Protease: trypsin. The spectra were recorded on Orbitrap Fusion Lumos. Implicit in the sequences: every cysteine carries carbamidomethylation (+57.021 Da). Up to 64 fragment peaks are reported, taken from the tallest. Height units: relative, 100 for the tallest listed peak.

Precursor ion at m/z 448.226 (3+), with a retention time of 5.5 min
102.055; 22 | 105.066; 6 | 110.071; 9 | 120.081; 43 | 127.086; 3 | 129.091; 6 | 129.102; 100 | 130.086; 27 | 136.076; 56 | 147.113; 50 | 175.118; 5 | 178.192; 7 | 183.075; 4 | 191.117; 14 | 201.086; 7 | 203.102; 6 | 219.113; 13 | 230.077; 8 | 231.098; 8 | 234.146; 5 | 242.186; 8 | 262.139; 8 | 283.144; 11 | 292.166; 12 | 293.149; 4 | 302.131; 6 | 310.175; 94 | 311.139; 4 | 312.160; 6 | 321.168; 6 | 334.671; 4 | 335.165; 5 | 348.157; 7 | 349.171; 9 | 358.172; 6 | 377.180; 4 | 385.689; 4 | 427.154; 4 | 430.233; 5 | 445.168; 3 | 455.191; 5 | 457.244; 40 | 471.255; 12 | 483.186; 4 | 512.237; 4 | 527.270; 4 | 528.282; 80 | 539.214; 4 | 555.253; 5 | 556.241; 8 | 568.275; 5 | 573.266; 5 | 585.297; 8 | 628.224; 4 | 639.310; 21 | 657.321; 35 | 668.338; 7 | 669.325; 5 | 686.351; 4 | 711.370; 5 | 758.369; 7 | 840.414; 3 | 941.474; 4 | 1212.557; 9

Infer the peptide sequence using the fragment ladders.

A precursor at m/z 448.226 with charge 3+ means a neutral mass of 1341.656 Da.

We read the y series from the C-terminus, starting from water plus a proton (19.018):
y1 147.113: +128.095 = K
y2 310.175: +163.062 = Y
y3 457.244: +147.069 = F
y4 528.282: +71.038 = A
y5 657.321: +129.039 = E
y6 758.369: +101.048 = T
Delta (MH+ - last y): 584.29 = residues not identified by this step

b series (read from the N-terminus; start 1.007, a proton):
b2 242.186: +241.179 = a gap that fits K + L/I (order open)
b4 471.255: +229.069 = a gap that fits D + N (order open)
b5 585.297: +114.042 = N
b6 686.351: +101.054 = T

That gives [gap 241.179][gap 229.069]NTEAFYK; these steps do not settle the rest.

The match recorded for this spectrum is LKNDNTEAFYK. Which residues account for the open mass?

241.179: LK, 241.179 by calculation
229.069: ND, 229.070 by calculation
Calculated mass 1341.656 Da; observed 1341.656 Da.

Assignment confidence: 99%
Peak annotations: E immonium at 102.055, F immonium at 120.081, y1-H2O at 129.102, y1-NH3 at 130.086, Y immonium at 136.076, y1 at 147.113, EA-H2O internal at 183.075, AF-CO internal at 191.117, EA internal at 201.086, TE-CO internal at 203.102, AF internal at 219.113, ND internal at 230.077, TE internal at 231.098, b2 at 242.186, FY-CO internal at 283.144, y2-H2O at 292.166, b5^2 at 293.149, TEA internal at 302.131, y2 at 310.175, FY internal at 311.139, b6-H2O^2 at 334.671, b6-NH3^2 at 335.165, EAF internal at 348.157, KND internal at 358.172, NDNT internal at 445.168, y3 at 457.244, b4 at 471.255, y4 at 528.282, b5-NH3 at 568.275, b5 at 585.297, y5-H2O at 639.310, y5 at 657.321, b6-H2O at 668.338, b6-NH3 at 669.325, b6 at 686.351, y6 at 758.369, y10-NH3 at 1212.557